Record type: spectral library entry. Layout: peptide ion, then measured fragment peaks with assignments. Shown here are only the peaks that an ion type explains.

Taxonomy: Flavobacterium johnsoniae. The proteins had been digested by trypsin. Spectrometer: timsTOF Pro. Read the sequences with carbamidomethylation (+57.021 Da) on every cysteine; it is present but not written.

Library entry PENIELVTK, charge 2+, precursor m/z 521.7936
  199.109 = 9 a2
  227.099 = 15 b2
  341.142 = 21 b3
  357.178 = 11 internal ENI
  454.233 = 18 b4
  460.311 = 11 y4
  464.264 = 14 y8-18^2
  583.266 = 10 b5
  589.349 = 24 y5
  696.357 = 48 b6
  702.445 = 13 y6
  795.420 = 22 b7
  816.481 = 100 y7
  945.532 = 71 y8
Probability: 99%